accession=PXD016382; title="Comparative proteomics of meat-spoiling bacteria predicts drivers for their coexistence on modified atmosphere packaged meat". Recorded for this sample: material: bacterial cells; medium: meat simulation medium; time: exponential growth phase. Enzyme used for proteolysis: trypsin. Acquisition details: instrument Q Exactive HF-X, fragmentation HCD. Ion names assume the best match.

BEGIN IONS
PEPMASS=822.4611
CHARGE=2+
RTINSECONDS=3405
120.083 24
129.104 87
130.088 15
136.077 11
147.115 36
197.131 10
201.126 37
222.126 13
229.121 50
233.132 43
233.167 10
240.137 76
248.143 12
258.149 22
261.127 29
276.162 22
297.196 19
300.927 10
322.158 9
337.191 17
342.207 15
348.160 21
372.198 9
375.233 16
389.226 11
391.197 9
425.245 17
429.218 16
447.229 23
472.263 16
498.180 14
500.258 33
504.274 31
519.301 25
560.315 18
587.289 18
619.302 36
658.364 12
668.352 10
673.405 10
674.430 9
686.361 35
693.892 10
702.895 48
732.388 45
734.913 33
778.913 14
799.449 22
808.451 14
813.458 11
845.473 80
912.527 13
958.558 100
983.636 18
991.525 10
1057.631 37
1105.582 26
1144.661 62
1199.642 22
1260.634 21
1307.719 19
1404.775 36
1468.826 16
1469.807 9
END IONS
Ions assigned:
mz,ion
147.115,y1 +K
276.162,y2 +E
375.233,y3 +V
504.274,y4 +E
619.302,y5 +D
732.388,y6 +L
845.473,y7 +L
958.558,y8 +I
1057.631,y9 +V
1144.661,y10 +S
1307.719,y11 +Y
1404.775,y12 +P
702.895,y12^2+
240.137,b2 +(pyro)-QK
337.191,b3 +P
500.258,b4 +Y
587.289,b5 +S
686.361,b6 +V
799.449,b7 +I
912.527,b8 +L
129.104,y1-18
130.088,y1-17
258.149,y2-18
693.892,y12-18^2+
222.126,b2-18
668.352,b6-18
472.263,a4
658.364,a6
813.458,precursor-18^2+
201.126,internal LD-28
229.121,internal LD
233.132,internal PY-28
261.127,internal PY
342.207,internal LLD
348.160,internal PYS
389.226,internal KPY
447.229,internal PYSV
560.315,internal PYSVI
673.405,internal PYSVIL
136.077,imm(Y)
Top hit: (pyro)-QKPYSVILLDEVEK (prob. 99%)
Modifications: cyclisation to pyroglutamate on the N-terminus
Calculated monoisotopic mass: 1642.8818 Da
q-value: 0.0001
Measured neutral mass: 1642.908 Da
Order not shown by the fragments: Q1-K2